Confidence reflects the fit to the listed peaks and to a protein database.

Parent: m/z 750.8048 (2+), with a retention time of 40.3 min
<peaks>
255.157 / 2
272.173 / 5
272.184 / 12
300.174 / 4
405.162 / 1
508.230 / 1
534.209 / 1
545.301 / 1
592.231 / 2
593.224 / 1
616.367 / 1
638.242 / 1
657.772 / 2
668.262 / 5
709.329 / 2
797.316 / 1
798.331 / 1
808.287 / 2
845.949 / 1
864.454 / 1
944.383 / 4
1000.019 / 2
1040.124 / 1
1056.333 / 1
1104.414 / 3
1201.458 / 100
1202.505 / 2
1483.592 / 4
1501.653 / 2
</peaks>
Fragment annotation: {"y6": 668.26, "y10": 1201.46, "y11++ +L": 657.77, "b2 +WL": 300.17, "y10-H2O++": 592.23, "a2": 272.17, "internal PC(cam)F": 405.16}
Matches: {"WLPC(cam)FEC(cam)GGSC(cam)K": 0.90}
Modifications: carbamidomethylation on C4, carbamidomethylation on C7 and carbamidomethylation on C11 | Calculated mass: 1499.5996 Da | Precursor mass error: -3.0 ppm | Share of listed intensity explained: 71% | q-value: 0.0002 | Order not fixed by the main ion series: P3-E6, C7-K12

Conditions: Organism: Arabidopsis thaliana. The enzyme used for digestion was trypsin. The spectra come from timsTOF Pro, and fragmentation was by CID.